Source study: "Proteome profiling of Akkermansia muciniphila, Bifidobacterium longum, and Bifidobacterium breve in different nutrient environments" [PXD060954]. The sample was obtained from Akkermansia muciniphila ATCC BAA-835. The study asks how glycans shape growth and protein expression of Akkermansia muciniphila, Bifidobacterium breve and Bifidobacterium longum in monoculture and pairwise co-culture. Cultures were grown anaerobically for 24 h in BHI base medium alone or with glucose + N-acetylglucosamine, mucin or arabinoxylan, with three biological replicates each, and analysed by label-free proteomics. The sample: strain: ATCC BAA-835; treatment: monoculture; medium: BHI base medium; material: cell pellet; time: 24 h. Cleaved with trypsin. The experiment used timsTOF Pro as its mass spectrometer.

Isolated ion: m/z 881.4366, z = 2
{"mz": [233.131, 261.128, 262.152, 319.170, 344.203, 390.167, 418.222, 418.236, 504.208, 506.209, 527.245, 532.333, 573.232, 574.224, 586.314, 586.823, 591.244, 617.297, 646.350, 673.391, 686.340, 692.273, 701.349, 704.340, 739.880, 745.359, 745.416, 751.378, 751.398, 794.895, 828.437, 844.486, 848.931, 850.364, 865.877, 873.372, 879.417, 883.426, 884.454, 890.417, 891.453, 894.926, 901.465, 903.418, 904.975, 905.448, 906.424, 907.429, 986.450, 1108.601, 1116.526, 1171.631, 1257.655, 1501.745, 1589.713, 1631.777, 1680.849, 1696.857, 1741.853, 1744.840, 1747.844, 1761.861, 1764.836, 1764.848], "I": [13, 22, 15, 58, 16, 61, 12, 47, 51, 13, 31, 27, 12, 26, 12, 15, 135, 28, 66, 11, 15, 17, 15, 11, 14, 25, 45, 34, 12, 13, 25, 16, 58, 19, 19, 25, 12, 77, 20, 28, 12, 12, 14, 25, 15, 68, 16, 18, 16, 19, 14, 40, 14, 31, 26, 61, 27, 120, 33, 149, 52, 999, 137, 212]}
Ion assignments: 233.131 [a2], 261.128 [b2], 262.152 [y2], 319.170 [y3], 390.167 [b3], 418.236 [y4], 504.208 [b4], 527.245 [b5-CH4SO], 573.232 [b5-H2O], 574.224 [b5-NH3], 586.314 [y11++], 591.244 [b5], 646.350 [y6], 745.416 [y7], 751.378 [y14++], 844.486 [y8], 1116.526 [b10], 1171.631 [y11], 1501.745 [y14], 1761.861 [precursor]
Peptide call: M[Oxidation]LENSPTEVVDIVGSR
Conf.: firm
Other contenders: none
Mods: oxidation on M1
Formula: C73H124N20O28S
Precursor error: -1.6 ppm
Intensity explained: 52%
Bonds covered: 10 of 15
Source protein: Putative lipoprotein (Amuc_2001, B2UP41)
Location: 271-286
Organism: Akkermansia muciniphila
Measured neutral mass: 1760.859 Da